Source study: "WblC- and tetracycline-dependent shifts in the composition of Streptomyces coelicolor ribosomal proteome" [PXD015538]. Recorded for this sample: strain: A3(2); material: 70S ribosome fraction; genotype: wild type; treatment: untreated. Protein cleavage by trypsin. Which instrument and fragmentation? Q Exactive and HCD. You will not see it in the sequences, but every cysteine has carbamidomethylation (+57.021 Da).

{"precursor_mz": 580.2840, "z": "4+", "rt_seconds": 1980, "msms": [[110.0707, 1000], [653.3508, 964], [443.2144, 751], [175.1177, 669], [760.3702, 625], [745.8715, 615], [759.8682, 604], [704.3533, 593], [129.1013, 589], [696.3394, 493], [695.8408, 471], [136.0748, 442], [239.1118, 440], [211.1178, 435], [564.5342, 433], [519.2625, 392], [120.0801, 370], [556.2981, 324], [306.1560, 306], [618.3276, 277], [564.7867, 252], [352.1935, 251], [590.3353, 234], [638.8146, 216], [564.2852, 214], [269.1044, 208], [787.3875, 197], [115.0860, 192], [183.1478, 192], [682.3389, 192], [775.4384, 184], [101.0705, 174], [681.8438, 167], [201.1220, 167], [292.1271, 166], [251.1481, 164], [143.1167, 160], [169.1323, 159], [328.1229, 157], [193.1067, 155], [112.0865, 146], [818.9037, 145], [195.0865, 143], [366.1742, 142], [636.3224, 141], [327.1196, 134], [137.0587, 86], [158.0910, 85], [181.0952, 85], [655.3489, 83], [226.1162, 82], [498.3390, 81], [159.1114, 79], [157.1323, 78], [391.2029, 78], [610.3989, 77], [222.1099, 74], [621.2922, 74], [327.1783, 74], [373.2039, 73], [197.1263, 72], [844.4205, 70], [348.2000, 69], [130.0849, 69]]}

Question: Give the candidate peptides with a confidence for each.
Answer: ARYQVPERFEGGQM(ox)PLHMR, probability 99%

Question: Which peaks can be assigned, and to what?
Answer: Q immonium = 101.0705 | H immonium = 110.0707 | R-NH3 immonium = 112.0865 | F immonium = 120.0801 | Y immonium = 136.0748 | y1-NH3 = 158.0910 | internal VP-CO = 169.1323 | y1 = 175.1177 | internal VP = 197.1263 | b2-NH3 = 211.1178 | y3 2+ = 222.1099 | internal LH = 251.1481 | internal HM = 269.1044 | internal YQ = 292.1271 | y2 = 306.1560 | y5 2+ = 327.1783 | internal PLH = 348.2000 | b3 = 391.2029 | y3 = 443.2144 | b4 = 519.2625 | y4 = 556.2981 | precursor-CH4SO 4+ = 564.2852 | precursor-CH4SO 4+ M+1 = 564.5342 | precursor-CH4SO 4+ M+2 = 564.7867 | a5 = 590.3353 | b5 = 618.3276 | y5-NH3 = 636.3224 | b10 2+ = 638.8146 | y5 = 653.3508 | b12 2+ = 695.8408 | b12 2+ M+1 = 696.3394 | b13 2+ = 759.8682 | b13 2+ M+1 = 760.3702 | b7 = 844.4205